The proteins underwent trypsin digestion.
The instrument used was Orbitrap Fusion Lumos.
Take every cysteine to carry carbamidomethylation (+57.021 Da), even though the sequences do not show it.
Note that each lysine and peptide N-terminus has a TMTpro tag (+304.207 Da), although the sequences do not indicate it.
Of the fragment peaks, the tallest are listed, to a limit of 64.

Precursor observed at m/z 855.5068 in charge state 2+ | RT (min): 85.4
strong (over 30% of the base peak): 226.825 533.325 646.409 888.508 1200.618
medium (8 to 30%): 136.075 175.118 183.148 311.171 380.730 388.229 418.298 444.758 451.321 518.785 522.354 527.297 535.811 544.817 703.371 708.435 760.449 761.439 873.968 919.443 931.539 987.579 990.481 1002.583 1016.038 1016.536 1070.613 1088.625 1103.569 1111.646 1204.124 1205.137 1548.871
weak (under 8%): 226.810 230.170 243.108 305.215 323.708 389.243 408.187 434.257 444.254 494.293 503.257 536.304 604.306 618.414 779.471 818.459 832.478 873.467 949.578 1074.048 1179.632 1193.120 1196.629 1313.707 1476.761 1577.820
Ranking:
  LIDDAVAWAK	0.99
Precursor mass error: -1.1 ppm | Bonds covered: 9 of 9 | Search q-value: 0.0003 | Order not fixed by the main ion series: none
Interpreted peaks: 646.409 = b3 | 451.321 = y1 | 931.539 = b6 | 418.298 = b1 | 761.439 = b4 | 1002.583 = b7 | 522.354 = y2 | 708.435 = y3 | 305.215 = intact tag | 832.478 = b5 | 779.471 = y4 | 618.414 = a3 | 1179.632 = y8 | 949.578 = y6